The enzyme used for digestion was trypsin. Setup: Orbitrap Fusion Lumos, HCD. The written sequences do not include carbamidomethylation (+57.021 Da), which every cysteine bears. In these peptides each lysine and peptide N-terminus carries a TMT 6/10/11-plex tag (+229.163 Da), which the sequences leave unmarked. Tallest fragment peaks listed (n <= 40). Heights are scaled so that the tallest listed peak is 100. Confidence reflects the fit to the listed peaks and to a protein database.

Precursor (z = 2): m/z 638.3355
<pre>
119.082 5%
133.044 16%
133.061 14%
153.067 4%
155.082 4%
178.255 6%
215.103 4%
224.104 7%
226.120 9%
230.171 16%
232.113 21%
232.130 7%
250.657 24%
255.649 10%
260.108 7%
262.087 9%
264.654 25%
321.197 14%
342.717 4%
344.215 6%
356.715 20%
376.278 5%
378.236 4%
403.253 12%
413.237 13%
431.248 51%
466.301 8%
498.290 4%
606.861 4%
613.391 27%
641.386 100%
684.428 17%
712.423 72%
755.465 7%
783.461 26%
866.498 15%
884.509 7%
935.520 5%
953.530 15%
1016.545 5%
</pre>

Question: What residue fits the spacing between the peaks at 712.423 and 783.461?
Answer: Measured gap 71.038 versus residue mass 71.037: a match to alanine (A).

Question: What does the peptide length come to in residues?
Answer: Residue count: 11.

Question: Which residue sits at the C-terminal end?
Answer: N = asparagine.

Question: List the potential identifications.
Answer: GGSPLAATCVN (very high)

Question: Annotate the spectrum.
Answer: y1 +N at 133.06 | y2 +V at 232.13 | b2 +GG at 344.22 | b3 +S at 431.25 | b5 +PL at 641.39 | b6 +A at 712.42 | b7 +A at 783.46 | b8 +T at 884.51 | y2-NH3 at 215.10 | b3-H2O at 413.24 | b8-H2O at 866.50 | a3 at 403.25 | a5 at 613.39 | a6 at 684.43 | a7 at 755.47 | int. CV-CO at 232.11 | int. CV at 260.11 | int. TC at 262.09 | C(cam) immonium at 133.04 | intact tag at 230.17